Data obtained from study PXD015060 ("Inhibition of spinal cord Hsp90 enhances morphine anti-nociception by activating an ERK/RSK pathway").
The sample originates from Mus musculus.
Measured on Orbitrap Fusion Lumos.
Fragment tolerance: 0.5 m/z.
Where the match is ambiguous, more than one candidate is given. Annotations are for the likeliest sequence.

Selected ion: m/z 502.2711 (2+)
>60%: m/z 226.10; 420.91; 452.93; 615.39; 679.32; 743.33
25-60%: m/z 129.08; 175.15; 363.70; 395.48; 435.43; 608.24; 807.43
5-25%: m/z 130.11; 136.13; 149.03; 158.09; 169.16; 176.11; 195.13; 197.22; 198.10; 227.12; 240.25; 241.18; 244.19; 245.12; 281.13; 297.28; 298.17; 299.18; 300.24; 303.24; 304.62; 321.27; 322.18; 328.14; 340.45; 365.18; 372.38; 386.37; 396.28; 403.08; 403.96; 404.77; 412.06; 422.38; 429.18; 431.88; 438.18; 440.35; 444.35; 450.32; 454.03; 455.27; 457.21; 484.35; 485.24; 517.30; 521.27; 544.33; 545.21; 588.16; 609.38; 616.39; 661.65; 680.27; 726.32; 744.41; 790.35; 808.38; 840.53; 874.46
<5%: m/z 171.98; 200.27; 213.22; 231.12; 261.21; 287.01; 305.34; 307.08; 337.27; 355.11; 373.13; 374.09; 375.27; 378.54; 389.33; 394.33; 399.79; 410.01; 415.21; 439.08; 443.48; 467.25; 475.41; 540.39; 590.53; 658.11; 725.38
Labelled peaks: 158.09 (y(1)-NH3); 169.16 (a(2)); 175.15 (y(1)); 197.22 (b(2)); 297.28 (a(3)); 303.24 (y(2)); 340.45 (y(6)++); 450.32 (y(3)); 452.93 (y(8)++); 521.27 (y(4)); 608.24 (y(5)); 609.38 (y(5) isotope); 679.32 (y(6)); 680.27 (y(6) isotope); 790.35 (y(7)-NH3); 807.43 (y(7)); 808.38 (y(7) isotope)
Potential peptides:
1. VPQASAM[+15.9949]KR 0.99
Modified residues: oxidation on M7
Monoisotopic mass: 1002.5280 Da
Bonds covered: 8 of 8
Protein match: Putative adenosylhomocysteinase 3 (Ahcyl2, Q68FL4)
Species: Mus musculus
Precursor neutral mass: 1002.528 Da